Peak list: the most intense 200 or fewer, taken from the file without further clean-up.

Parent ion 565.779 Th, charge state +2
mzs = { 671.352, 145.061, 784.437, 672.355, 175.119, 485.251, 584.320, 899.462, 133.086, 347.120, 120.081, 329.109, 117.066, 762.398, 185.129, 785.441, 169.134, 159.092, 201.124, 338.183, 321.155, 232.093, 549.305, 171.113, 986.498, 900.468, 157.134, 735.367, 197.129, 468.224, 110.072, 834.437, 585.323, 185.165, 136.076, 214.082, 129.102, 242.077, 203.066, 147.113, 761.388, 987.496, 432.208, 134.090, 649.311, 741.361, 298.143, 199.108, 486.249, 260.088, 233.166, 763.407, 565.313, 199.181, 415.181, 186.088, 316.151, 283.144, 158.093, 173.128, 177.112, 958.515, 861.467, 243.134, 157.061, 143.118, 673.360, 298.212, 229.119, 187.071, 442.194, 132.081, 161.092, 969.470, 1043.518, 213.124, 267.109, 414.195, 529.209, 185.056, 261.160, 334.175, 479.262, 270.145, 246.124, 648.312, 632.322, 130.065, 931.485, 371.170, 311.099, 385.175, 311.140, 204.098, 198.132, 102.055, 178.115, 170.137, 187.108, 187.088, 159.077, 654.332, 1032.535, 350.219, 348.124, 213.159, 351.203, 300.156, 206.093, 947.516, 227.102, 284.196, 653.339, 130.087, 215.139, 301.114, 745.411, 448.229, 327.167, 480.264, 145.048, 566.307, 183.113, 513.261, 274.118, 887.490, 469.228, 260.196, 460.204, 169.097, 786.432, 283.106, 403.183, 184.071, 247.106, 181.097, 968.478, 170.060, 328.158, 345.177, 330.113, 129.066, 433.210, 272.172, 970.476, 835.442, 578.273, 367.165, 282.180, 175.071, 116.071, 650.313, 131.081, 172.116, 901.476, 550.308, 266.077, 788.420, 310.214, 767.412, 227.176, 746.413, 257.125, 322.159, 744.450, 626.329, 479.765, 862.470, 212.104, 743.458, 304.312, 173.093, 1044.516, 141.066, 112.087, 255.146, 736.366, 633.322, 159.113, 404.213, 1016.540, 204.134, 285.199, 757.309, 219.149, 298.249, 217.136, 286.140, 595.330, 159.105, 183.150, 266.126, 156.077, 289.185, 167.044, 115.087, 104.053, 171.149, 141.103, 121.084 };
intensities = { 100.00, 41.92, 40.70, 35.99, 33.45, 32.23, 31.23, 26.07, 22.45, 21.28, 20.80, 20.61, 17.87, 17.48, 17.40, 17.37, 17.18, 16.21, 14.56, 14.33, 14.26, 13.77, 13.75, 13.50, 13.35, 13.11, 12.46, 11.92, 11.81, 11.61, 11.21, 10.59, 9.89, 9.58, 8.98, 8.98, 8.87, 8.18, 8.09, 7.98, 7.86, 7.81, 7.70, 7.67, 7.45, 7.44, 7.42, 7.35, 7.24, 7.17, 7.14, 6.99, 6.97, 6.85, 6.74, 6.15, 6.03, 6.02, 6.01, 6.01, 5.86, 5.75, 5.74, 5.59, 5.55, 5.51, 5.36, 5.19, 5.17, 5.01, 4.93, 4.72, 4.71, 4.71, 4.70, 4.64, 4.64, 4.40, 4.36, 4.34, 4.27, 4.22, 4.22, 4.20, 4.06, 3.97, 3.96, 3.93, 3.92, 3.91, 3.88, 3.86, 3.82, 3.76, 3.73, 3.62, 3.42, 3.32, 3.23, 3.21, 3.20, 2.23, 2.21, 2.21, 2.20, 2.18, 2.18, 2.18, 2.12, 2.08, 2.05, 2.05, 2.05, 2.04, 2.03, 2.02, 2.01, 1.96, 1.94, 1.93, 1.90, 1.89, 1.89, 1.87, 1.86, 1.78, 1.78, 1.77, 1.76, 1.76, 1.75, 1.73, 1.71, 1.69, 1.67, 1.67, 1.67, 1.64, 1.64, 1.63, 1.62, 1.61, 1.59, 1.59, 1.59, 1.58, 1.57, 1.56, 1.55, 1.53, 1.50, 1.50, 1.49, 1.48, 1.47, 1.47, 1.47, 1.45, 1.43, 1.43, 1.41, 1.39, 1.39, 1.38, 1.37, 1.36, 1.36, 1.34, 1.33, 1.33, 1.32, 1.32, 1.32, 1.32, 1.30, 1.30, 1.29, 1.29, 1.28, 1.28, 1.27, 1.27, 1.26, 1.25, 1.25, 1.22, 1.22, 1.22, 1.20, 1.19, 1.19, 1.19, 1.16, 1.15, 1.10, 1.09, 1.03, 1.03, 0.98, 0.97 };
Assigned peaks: 112.09 Imm-R-NH3, 117.07 a2, 120.08 Imm-F, 121.08 Imm-F+i, 136.08 Imm-Y, 145.06 b2, 158.09 y1-NH3, 159.11 internal-SV-CO, 169.10 internal-SV-H2O, 173.13 internal-LS-CO, 175.07 internal-SD-CO, 175.12 y1, 183.11 internal-LS-H2O, 185.06 internal-SD-H2O, 187.11 internal-SV, 201.12 internal-LS, 203.07 internal-SD, 204.10 a3, 214.08 b3-H2O, 229.12 internal-DL, 232.09 b3, 242.08 internal-GSD-H2O, 260.09 internal-GSD, 283.14 internal-FY-CO, 298.14 internal-SDL-H2O, 311.14 internal-FY, 316.15 internal-SDL, 321.16 y2-NH3, 322.16 y2-NH3+i, 329.11 b4-H2O, 330.11 b4-H2O+i, 334.18 internal-SVF, 338.18 y2, 347.12 b4, 348.12 b4+i, 403.18 internal-SDLS, 432.21 a5, 433.21 a5+i, 442.19 b5-H2O, 460.20 b5, 468.22 y3-NH3, 469.23 y3-NH3+i, 485.25 y3, 513.26 y9-H2O(2+), 566.31 y4-H2O, 584.32 y4, 585.32 y4+i, 653.34 y5-H2O, 654.33 y5-NH3, 671.35 y5, 672.36 y5+i, 673.36 y5+2i, 767.41 y6-NH3, 784.44 y6, 785.44 y6+i, 899.46 y7, 900.47 y7+i, 901.48 y7+2i, 968.48 y8-H2O, 969.47 y8-NH3, 970.48 y8-NH3+i, 986.50 y8, 987.50 y8+i, 1043.52 y9, 1044.52 y9+i
Leading candidate: SGSDLSVFYR
Conf.: 99%
Modified residues: none; Monoisotopic mass: 1129.5404 Da

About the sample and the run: Digestion of the proteins employed trypsin. Run on Q Exactive.